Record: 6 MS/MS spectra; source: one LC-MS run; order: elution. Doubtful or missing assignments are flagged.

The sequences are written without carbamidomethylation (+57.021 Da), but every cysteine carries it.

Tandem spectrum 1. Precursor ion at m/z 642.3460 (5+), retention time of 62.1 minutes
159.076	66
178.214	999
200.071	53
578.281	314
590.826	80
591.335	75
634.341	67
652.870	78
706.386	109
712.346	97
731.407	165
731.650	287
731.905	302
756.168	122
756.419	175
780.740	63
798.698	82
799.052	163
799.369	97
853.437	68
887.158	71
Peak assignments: no assignments
Peptide: unassigned
Measured neutral mass: 3206.694 Da

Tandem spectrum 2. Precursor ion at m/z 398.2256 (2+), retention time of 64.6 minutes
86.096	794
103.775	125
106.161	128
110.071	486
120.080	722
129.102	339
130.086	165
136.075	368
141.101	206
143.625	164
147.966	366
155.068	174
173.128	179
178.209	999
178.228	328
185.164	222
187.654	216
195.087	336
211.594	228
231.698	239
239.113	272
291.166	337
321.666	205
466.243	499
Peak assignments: no assignments
Peptide: unassigned
Measured neutral mass: 794.437 Da

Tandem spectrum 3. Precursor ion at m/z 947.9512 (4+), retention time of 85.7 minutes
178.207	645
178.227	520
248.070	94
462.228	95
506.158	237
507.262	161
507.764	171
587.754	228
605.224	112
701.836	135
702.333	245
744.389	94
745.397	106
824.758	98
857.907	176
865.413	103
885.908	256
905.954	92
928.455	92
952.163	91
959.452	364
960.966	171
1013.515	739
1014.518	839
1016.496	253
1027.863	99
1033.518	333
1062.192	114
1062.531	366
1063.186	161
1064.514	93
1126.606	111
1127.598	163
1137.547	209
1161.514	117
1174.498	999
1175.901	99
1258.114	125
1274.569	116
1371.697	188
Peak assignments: {"462.228": "y4", "1174.498": "y11", "587.754": "y11(2+)", "885.908": "y17(2+)", "959.452": "y18(2+)", "1258.114": "y22(2+)", "1062.192": "y28(3+)", "248.070": "b2", "506.158": "b4", "605.224": "b5", "1274.569": "b11", "1064.514": "y20-17(2+)", "1062.531": "y28(3+) isotope"}
Peptide: CSEEVSPMQLIK[GG]QNIFGPSQKVPGGEQEDAESR
How sure: very likely, 90%
Explained intensity: 34%; Taxon: Homo sapiens; Measured neutral mass: 3787.776 Da

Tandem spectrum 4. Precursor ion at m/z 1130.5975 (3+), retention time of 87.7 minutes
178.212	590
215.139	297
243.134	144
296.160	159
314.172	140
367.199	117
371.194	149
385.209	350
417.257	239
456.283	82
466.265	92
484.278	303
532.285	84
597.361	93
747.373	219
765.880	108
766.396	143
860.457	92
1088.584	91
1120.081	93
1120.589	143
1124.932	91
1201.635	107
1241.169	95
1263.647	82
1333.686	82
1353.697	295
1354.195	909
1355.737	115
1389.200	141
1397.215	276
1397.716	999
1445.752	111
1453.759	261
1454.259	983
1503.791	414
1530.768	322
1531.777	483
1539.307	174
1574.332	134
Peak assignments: {"417.257": "y2", "532.285": "y3", "747.373": "y5", "860.457": "y6", "1201.635": "y9", "1530.768": "y12", "765.880": "y12(2+)", "1353.697": "y22(2+)", "1397.215": "y23(2+)", "1453.759": "y24(2+)", "1574.332": "y27(2+)", "243.134": "b2", "314.172": "b3", "385.209": "b4", "484.278": "b5", "597.361": "b6", "296.160": "b3-18", "367.199": "b4-18", "466.265": "b5-18", "215.139": "a2", "456.283": "a5", "1124.932": "precursor-17(3+)", "1354.195": "y22(2+) isotope", "1531.777": "y12 isotope"}
Peptide: EIAAVISPELEHLDKTLPTMNNLISQDK[GG]R
How sure: very likely, 90%
Explained intensity: 55%; Taxon: Homo sapiens; Measured neutral mass: 3388.771 Da

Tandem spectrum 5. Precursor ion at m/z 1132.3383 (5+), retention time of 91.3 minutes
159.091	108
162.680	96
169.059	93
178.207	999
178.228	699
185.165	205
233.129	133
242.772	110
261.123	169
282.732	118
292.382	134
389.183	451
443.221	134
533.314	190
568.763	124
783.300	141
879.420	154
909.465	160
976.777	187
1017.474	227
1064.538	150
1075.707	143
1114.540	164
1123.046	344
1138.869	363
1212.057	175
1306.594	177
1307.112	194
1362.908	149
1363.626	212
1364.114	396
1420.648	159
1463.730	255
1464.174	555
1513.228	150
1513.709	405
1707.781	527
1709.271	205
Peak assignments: no assignments
Peptide: no peptide assigned
Measured neutral mass: 5656.655 Da

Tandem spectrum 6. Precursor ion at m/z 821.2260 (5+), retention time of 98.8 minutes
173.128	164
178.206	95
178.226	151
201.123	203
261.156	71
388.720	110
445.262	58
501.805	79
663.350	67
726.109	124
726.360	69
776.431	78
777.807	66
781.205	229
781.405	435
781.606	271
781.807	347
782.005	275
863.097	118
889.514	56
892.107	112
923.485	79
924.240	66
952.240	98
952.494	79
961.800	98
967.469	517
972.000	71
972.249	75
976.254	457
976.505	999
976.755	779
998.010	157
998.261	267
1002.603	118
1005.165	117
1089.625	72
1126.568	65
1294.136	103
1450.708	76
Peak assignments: {"261.156": "y2", "1294.136": "y21(2+)", "863.097": "y21(3+)", "892.107": "y22(3+)", "1450.708": "y24(2+)", "967.469": "y24(3+)", "1005.165": "y25(3+)", "781.205": "y33(5+)", "201.123": "b2", "1089.625": "b10", "781.405": "y12-17(2+)", "923.485": "y14-18(2+)", "173.128": "a2", "663.350": "PDTVLH internal"}
Peptide: ISPDTVLHLILPESPGSHEESREYSLEEVK[GG]ELLNK
How sure: long shot, 35%
Could also be: ISPDTVLHLILPESPGSHEESREYSLEEVKELLNK[GG] - long shot, 20%
Measured neutral mass: 4101.094 Da

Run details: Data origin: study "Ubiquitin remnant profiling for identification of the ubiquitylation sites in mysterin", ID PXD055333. The sample was obtained from Homo sapiens. Experimental condition: strain: HEK293T; material: cells; genotype: mysterin wild type overexpression; extract: K-ε-GG ubiquitin remnant peptide enrichment. The proteins had been digested by trypsin. Acquisition details: instrument Orbitrap Fusion Lumos, fragmentation HCD.